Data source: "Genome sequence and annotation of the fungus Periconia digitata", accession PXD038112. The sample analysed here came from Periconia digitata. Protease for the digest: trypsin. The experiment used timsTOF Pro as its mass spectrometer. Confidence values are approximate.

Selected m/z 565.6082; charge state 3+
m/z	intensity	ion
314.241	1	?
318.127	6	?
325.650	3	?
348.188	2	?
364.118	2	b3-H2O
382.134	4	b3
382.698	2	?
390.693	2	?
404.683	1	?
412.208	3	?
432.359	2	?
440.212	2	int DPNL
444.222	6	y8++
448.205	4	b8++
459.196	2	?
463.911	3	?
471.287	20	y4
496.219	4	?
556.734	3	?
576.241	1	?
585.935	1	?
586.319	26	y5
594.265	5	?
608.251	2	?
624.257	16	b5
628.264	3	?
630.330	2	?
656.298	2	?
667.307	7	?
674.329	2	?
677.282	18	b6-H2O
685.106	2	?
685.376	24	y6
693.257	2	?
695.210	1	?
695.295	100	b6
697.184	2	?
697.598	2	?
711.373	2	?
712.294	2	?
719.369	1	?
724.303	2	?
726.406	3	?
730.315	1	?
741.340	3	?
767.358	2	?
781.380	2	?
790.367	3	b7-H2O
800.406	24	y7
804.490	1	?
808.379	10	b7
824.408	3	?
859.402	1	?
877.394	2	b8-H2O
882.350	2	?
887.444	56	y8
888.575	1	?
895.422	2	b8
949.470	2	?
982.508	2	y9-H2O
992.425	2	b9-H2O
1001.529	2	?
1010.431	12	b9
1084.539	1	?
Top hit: EHDIEAISDVDPNLK
P(correct): 0.99
Other possibilities: -
Modified residues: none; Formula: C72H115N19O28; Theoretical neutral mass: 1693.8159 Da; Precursor error: -7.7 ppm; Explained intensity: 77%; Bond coverage: 8 of 14; Precursor neutral mass: 1693.803 Da